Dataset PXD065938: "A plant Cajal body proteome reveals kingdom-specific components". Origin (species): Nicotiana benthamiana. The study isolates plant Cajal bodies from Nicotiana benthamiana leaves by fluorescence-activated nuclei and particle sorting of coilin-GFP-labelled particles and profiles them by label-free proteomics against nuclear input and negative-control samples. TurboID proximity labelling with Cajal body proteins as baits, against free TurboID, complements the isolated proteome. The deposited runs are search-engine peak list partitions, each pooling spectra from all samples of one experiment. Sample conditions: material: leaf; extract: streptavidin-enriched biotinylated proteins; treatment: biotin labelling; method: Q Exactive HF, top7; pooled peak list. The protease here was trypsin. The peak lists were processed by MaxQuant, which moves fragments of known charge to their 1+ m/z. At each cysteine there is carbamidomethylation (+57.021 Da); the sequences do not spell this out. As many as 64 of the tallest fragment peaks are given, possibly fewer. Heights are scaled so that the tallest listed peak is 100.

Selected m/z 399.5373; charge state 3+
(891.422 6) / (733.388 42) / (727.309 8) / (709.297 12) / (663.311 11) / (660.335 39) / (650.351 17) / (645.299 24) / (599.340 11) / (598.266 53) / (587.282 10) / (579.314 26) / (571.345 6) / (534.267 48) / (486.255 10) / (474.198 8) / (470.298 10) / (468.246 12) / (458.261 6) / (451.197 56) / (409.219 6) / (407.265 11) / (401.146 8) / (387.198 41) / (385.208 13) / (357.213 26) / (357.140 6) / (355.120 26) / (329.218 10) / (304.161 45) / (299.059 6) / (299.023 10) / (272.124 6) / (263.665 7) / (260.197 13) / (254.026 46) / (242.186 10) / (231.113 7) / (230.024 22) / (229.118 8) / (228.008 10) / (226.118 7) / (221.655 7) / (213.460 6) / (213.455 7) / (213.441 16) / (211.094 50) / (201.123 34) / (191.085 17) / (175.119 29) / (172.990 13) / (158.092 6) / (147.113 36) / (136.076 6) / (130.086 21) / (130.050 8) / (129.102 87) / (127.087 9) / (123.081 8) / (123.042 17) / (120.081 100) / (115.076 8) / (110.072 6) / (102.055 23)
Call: LKDIEFM[+15.9949]ER
Estimated probability: 0.98
PTMs: oxidation on M7; Formula: C52H85N13O17S; Calculated monoisotopic mass: 1195.5907 Da; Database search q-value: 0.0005; Measured neutral mass: 1195.590 Da
Labelled peaks:
102.055: immonium E
120.081: immonium F
158.092: y1-NH3
175.119: y1
242.186: b2
304.161: y2
329.218: a3
357.213: b3
387.198: y3-CH4SO
451.197: y3
470.298: b4
486.255: internal KDIE
534.267: y4-CH4SO
571.345: a5
598.266: y4
599.340: b5
663.311: y5-CH4SO
709.297: y5-H2O
727.309: y5
891.422: y7-CH4SO